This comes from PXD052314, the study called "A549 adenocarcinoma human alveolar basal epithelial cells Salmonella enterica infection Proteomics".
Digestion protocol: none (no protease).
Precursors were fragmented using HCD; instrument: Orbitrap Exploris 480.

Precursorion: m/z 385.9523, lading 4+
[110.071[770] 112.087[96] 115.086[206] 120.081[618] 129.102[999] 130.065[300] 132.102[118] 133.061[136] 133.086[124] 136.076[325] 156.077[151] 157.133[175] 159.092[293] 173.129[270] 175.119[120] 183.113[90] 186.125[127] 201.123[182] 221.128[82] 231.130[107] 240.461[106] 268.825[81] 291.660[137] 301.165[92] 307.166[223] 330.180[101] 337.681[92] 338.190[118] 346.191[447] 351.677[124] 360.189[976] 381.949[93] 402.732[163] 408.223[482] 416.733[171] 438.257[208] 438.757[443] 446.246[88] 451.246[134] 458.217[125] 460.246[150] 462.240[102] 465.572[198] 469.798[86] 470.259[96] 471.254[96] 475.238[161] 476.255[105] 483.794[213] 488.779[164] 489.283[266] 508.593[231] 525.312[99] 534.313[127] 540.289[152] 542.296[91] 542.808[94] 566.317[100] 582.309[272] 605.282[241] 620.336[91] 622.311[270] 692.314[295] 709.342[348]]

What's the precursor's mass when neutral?
First m/z − 1.00728, then × 4: 1539.780 Da.

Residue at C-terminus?
Asparagine, N.

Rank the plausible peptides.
{"GDRPRHISFRWN": 0.99}

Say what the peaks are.
133.061	y1
475.238	y3
622.311	y4
709.342	y5
582.309	b5
291.660	b5²⁺
360.189	b6²⁺
240.461	b6³⁺
416.733	b7²⁺
460.246	b8²⁺
307.166	b8³⁺
408.223	b10³⁺
458.217	y3-NH3
605.282	y4-NH3
692.314	y5-NH3
156.077	b3-H2O²⁺
351.677	b6-NH3²⁺
451.246	b8-H2O²⁺
301.165	a3
173.129	IS-CO internal
183.113	IS-H2O internal
201.123	IS internal
110.071	imm H
112.087	imm R-NH3
120.081	imm F
159.092	imm W

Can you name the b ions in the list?
b5, b6, b7, b8 and b10.

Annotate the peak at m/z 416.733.
The m/z 416.733 peak is b7²⁺, meaning the first 7 residues (GDRPRHI), charge 2+.